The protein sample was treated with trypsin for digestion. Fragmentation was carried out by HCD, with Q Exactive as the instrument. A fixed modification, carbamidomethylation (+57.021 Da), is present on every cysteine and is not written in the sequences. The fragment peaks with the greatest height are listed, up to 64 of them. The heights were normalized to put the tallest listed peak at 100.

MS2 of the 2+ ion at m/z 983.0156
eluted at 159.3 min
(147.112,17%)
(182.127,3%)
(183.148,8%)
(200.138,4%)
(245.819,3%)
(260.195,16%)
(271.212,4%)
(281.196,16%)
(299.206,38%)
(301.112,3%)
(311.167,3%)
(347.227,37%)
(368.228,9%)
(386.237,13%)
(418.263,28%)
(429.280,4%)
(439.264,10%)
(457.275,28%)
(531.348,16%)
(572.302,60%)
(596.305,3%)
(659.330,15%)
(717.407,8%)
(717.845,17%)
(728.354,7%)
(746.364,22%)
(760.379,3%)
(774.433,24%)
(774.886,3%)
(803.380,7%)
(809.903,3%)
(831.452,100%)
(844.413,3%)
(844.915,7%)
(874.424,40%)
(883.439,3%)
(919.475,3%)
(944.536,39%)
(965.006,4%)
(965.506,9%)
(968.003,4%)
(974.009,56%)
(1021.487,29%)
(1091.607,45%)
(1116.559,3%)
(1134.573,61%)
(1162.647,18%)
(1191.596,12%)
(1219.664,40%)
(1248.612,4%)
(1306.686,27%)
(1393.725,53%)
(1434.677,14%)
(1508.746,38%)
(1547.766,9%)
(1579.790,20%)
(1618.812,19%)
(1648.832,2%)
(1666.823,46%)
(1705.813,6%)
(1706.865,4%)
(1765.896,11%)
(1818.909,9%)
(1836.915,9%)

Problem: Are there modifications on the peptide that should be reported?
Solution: No.

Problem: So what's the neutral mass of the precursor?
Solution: 1964.017 Da = 2 × (m/z − 1.00728).

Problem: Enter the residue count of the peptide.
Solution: 21 residues in total.

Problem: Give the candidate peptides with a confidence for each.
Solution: KAVSADSSGAFIGGGELASLK (99%)

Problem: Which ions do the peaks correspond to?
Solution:
y1	147.112
b2-H2O	182.127
b2	200.138
y2	260.195
a3	271.212
b3-H2O	281.196
b3	299.206
GGGE internal	301.112
y3	347.227
b4-H2O	368.228
b4	386.237
y4	418.263
a5	429.280
b5-H2O	439.264
b5	457.275
y5	531.348
b6	572.302
b13^2	596.305
b7	659.330
y7	717.407
b16^2	717.845
b8-H2O	728.354
b8	746.364
y8	774.433
b9	803.380
b18^2	809.903
y9	831.452
b19-H2O^2	844.413
b19-NH3^2	844.915
b10	874.424
y19^2	883.439
y10	944.536
precursor-H2O^2	974.009
b11	1021.487
y11	1091.607
b12-H2O	1116.559
b12	1134.573
y12	1162.647
b13	1191.596
y13	1219.664
b14	1248.612
y14	1306.686
y15	1393.725
b16	1434.677
y16	1508.746
b17	1547.766
y17	1579.790
b18	1618.812
y18	1666.823
b19	1705.813
y19	1765.896
b20	1818.909
y20	1836.915

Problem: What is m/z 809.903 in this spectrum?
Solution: At m/z 809.903: b18^2, corresponding to the first 18 residues (KAVSADSSGAFIGGGELA), charge 2+.

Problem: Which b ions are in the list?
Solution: b2, b3, b4, b5, b6, b7, b8, b9, b10, b11, b12, b13, b14, b16, b17, b18, b19 and b20.

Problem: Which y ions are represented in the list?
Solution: y1, y2, y3, y4, y5, y7, y8, y9, y10, y11, y12, y13, y14, y15, y16, y17, y18, y19 and y20.

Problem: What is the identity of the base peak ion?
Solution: The ion y9 accounts for m/z 831.452: the last 9 residues (GGGELASLK), charge 1+.